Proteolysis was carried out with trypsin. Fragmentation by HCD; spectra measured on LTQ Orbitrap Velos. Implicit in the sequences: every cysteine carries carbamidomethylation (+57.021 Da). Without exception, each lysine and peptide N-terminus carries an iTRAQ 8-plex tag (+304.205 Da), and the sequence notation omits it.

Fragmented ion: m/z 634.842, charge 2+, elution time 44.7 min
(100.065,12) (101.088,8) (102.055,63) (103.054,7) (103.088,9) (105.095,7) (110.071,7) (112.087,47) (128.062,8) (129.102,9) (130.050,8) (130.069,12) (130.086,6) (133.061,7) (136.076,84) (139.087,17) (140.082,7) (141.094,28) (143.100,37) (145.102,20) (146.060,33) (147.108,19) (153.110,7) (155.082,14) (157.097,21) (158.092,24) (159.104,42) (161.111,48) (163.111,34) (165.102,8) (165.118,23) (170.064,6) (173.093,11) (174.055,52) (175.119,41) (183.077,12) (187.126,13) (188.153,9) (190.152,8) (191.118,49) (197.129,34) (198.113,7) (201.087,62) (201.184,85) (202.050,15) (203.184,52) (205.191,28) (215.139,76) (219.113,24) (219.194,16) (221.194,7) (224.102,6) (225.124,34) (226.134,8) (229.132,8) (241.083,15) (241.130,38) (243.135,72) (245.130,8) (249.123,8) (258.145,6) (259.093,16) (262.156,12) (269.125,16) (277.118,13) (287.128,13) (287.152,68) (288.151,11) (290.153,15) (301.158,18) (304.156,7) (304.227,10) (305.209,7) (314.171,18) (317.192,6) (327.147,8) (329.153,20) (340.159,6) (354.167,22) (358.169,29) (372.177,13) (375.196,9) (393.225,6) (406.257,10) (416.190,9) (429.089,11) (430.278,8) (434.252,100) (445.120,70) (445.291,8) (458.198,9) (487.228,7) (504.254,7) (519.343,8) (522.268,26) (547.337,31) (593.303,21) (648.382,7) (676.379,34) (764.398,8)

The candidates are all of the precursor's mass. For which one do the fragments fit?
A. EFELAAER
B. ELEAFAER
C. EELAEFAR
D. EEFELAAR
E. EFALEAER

Best fit: B

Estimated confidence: almost certain
Assigned peaks: immonium E at 102.055, immonium R-NH3 at 112.087, y1-NH3 at 158.092, y1 at 175.119, y2-NH3 at 287.128, y5-H2O 2+ at 288.151, y2 at 304.156, intact tag at 305.209, y3-NH3 at 358.169, y3 at 375.196, a1 at 406.257, b1 at 434.252, y4-H2O at 504.254, a2 at 519.343, y4 at 522.268, b2 at 547.337, y5 at 593.303, a3 at 648.382, b3 at 676.379